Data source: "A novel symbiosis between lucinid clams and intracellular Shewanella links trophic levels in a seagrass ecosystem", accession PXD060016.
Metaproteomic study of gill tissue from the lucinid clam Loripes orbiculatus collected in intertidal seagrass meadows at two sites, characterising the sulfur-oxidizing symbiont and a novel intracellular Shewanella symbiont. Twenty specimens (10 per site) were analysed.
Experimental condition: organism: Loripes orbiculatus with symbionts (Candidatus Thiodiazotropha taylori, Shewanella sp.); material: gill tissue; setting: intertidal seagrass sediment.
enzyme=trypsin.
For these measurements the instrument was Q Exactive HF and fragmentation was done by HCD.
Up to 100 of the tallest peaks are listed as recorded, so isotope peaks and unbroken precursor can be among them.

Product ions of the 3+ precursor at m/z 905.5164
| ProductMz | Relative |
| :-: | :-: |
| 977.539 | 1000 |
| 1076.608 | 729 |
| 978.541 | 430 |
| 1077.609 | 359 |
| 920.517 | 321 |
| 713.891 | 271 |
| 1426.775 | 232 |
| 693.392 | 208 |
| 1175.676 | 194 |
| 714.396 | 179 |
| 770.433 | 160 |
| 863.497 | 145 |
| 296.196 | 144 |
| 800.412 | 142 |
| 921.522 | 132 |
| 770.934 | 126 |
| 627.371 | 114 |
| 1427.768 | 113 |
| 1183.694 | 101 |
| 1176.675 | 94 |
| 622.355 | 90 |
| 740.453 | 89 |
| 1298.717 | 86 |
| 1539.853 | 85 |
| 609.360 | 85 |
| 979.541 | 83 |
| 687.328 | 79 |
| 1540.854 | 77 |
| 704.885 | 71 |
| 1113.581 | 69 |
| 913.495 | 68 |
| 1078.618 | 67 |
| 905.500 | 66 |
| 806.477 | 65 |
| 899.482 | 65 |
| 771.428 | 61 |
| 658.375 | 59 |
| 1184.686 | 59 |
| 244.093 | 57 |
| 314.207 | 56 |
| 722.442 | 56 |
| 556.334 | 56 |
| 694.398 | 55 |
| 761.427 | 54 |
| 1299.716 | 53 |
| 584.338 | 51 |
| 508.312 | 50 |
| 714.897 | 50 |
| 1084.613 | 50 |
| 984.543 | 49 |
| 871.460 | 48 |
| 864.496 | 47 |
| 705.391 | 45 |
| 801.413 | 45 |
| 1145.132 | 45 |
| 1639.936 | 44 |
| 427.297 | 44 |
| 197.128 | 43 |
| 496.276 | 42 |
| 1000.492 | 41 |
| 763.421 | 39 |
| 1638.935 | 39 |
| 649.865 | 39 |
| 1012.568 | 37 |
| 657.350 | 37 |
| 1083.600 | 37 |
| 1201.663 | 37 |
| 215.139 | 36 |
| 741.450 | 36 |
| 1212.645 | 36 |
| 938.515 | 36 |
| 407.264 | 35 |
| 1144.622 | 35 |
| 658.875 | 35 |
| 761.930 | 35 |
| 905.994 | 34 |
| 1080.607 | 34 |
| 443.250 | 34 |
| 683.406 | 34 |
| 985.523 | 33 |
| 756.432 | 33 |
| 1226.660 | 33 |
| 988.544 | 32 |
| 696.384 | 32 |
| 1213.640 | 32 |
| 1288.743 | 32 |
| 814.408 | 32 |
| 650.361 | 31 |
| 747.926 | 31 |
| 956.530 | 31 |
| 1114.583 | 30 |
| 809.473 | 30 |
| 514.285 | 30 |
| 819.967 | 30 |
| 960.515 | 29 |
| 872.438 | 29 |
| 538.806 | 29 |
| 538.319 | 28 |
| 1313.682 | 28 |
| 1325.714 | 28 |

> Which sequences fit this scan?
1. LTVLEALSEKVDQLVVGGGIANTFLK | 99%

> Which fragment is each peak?
b2-H2O	197.128
b2	215.139
int(DQ)	244.093
b3-H2O	296.196
b3	314.207
y3	407.264
int(TVLE)	443.250
y4	508.312
b5-H2O	538.319
y11²⁺	538.806
b5	556.334
b6-H2O	609.360
y5	622.355
b6	627.371
b12²⁺	649.865
b12²⁺ 13C	650.361
y6	693.392
y6 13C	694.398
b13-H2O²⁺	704.885
b13-H2O²⁺ 13C	705.391
b13²⁺	713.891
b13²⁺ 13C	714.396
b13²⁺ 13C2	714.897
b7-H2O	722.442
b7	740.453
b7 13C	741.450
b14-H2O²⁺	761.427
b14-H2O²⁺ 13C	761.930
b14²⁺	770.433
b14²⁺ 13C	770.934
y7	806.477
b8-H2O	809.473
b15²⁺	819.967
y8	863.497
y8 13C	864.496
y9	920.517
y9 13C	921.522
b9-H2O	938.515
b9	956.530
y10-NH3	960.515
y10	977.539
y10 13C	978.541
y10 13C2	979.541
y11	1076.608
y11 13C	1077.609
y11 13C2	1078.618
b10	1084.613
y22²⁺	1144.622
y22²⁺ 13C	1145.132
y12	1175.676
y12 13C	1176.675
b11	1183.694
b12	1298.717
b12 13C	1299.716
b13	1426.775
b13 13C	1427.768
b14	1539.853
b14 13C	1540.854
b15	1638.935
b15 13C	1639.936